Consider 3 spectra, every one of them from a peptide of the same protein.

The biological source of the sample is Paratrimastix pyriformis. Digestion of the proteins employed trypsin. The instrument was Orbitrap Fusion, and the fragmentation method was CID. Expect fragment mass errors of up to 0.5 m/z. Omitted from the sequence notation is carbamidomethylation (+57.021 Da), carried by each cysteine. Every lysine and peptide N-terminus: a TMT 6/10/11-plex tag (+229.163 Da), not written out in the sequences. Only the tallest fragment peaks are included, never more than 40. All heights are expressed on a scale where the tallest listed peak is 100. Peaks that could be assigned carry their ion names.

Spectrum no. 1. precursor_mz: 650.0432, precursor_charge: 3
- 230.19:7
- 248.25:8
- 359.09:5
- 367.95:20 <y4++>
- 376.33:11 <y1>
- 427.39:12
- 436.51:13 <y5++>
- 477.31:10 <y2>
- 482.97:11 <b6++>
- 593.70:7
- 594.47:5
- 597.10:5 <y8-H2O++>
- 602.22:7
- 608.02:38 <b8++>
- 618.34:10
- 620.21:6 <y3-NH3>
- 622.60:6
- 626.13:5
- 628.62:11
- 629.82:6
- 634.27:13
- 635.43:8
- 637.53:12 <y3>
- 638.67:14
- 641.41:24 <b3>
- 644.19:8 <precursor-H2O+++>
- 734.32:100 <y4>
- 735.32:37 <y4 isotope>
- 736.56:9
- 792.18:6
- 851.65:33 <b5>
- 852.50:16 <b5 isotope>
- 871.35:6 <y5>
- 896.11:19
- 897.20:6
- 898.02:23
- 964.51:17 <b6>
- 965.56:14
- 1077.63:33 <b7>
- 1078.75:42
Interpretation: FYTPLLLHPCTK, 99%

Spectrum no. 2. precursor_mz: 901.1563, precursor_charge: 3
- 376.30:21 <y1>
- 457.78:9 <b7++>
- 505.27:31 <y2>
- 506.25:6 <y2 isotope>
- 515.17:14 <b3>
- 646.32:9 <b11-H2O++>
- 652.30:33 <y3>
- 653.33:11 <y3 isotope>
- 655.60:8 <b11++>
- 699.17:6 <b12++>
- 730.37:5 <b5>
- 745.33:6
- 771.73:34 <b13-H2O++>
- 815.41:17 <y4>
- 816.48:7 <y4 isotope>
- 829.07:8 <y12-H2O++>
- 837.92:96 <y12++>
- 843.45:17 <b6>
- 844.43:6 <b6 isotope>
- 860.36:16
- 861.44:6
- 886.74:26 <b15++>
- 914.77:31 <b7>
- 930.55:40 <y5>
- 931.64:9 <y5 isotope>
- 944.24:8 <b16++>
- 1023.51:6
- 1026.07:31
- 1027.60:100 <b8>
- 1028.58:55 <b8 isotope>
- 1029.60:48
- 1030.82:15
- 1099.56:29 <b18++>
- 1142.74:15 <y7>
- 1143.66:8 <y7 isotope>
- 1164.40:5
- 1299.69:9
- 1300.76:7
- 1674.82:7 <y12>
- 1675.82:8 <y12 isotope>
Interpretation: GLDQSIALPQGSYIVDYFEK, 99%

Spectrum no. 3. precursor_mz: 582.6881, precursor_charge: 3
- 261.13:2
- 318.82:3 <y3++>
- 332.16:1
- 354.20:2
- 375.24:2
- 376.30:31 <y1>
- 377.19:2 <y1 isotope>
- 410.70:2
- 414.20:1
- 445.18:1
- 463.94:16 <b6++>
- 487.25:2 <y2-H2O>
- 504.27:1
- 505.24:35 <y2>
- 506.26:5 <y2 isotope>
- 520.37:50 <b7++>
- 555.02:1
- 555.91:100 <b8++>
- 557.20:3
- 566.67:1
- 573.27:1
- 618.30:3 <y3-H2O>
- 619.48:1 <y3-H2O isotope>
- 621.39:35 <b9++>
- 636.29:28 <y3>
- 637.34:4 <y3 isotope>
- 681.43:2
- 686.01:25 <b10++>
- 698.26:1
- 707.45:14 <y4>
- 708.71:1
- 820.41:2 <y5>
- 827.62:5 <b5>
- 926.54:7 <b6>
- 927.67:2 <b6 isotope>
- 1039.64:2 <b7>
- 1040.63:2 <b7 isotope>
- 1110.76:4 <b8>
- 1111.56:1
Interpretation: ELLLEVLAMEK, 99%

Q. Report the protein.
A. Niemann-Pick type protein 1B (PAPYR_1949, A0ABQ8UVJ2).

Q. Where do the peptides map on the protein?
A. ELLLEVLAMEK (409-419), FYTPLLLHPCTK (842-853), GLDQSIALPQGSYIVDYFEK (877-896).

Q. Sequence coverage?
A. The sequence coverage is 43 of 1317 residues, equal to 3%.